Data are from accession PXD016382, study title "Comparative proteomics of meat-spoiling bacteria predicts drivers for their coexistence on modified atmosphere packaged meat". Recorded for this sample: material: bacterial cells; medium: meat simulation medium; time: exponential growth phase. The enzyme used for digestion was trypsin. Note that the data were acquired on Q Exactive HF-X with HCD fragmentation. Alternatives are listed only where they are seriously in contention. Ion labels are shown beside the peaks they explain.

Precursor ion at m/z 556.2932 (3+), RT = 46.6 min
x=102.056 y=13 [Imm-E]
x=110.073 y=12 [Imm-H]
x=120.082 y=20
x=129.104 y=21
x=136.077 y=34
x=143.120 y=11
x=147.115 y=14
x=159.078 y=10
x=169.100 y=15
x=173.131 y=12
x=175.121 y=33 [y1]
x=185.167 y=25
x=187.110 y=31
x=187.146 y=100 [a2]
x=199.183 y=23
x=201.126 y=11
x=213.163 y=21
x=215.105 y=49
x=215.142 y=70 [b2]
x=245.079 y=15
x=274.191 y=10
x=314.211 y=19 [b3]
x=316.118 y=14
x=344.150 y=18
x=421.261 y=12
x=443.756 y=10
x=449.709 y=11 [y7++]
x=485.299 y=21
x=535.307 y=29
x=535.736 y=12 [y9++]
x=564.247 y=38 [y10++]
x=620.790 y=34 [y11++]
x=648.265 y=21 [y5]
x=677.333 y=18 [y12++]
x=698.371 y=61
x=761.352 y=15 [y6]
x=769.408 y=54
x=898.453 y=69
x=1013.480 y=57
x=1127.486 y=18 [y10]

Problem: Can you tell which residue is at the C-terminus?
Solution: It is arginine (R).

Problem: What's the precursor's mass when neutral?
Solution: It comes to 1665.858 Da, via (m/z − 1.00728) × 3.

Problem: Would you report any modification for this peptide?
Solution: Yes, this peptide carries deamidation on N7.

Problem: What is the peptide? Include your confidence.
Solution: TLVLIGN(deam)GHIDENDR [fairly high, 95%]

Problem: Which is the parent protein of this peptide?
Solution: DNA-directed RNA polymerase subunit beta (rpoB, A0AB35G0Y6, Leuconostoc gelidum), residues 366 to 380 (shared; other genes: 1).

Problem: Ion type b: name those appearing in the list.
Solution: b2 and b3.